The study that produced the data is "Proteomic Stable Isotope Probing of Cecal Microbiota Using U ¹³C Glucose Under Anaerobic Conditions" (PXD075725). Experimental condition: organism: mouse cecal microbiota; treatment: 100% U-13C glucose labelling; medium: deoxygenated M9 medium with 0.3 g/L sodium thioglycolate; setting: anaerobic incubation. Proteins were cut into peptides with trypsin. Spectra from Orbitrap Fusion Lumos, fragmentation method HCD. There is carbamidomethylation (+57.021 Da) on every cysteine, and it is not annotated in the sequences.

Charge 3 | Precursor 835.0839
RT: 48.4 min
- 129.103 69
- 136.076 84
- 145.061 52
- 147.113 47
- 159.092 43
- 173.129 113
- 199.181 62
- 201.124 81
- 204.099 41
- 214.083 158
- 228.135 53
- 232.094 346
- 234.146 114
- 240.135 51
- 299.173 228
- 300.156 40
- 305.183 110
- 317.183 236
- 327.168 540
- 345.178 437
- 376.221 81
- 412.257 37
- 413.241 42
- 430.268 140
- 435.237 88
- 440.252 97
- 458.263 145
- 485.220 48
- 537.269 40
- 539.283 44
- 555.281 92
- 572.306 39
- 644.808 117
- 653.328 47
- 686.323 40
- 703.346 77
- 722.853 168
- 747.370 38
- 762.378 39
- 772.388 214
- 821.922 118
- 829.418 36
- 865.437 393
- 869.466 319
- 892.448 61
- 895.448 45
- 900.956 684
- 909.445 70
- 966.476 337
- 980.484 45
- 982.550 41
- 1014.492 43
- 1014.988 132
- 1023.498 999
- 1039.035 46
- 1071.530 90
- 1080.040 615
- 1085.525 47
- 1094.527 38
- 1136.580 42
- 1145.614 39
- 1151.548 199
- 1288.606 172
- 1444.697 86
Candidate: SGSIINMASVVGVHGNAGQANYAASK
Reliability: 99%
PTMs: none; Molecular formula: C105H171N33O36S; Calculated mass: 2502.2285 Da; Intensity explained: 86%
Fragment assignments:
- 129.103 69 "y1-H2O"
- 136.076 84 "imm. Y"
- 145.061 52 "b2"
- 147.113 47 "y1"
- 159.092 43 "?"
- 173.129 113 "internal-SI-CO"
- 199.181 62 "?"
- 201.124 81 "internal-SI"
- 204.099 41 "a3"
- 214.083 158 "b3-H2O"
- 228.135 53 "internal-IN"
- 232.094 346 "b3"
- 234.146 114 "y2"
- 240.135 51 "?"
- 299.173 228 "?"
- 300.156 40 "?"
- 305.183 110 "y3"
- 317.183 236 "a4"
- 327.168 540 "y6^2+"
- 345.178 437 "b4"
- 376.221 81 "y4"
- 412.257 37 "?"
- 413.241 42 "?"
- 430.268 140 "a5"
- 435.237 88 "?"
- 440.252 97 "b5-H2O"
- 458.263 145 "b5"
- 485.220 48 "?"
- 537.269 40 "?"
- 539.283 44 "y5"
- 555.281 92 "b6-NH3"
- 572.306 39 "b6"
- 644.808 117 "y13^2+"
- 653.328 47 "y6"
- 686.323 40 "b7-NH3"
- 703.346 77 "b7"
- 722.853 168 "y15^2+"
- 747.370 38 "?"
- 762.378 39 "?"
- 772.388 214 "y16^2+"
- 821.922 118 "y17^2+"
- 829.418 36 "precursor-NH3^3+"
- 865.437 393 "y18^2+"
- 869.466 319 "?"
- 892.448 61 "y19-NH3^2+"
- 895.448 45 "?"
- 900.956 684 "y19^2+"
- 909.445 70 "y9"
- 966.476 337 "y20^2+"
- 980.484 45 "y10"
- 982.550 41 "?"
- 1014.492 43 "y21-H2O^2+"
- 1014.988 132 "y21-NH3^2+"
- 1023.498 999 "y21^2+"
- 1039.035 46 "?"
- 1071.530 90 "y22-NH3^2+"
- 1080.040 615 "y22^2+"
- 1085.525 47 "?"
- 1094.527 38 "y11"
- 1136.580 42 "y23^2+"
- 1145.614 39 "?"
- 1151.548 199 "y12"
- 1288.606 172 "y13"
- 1444.697 86 "y15"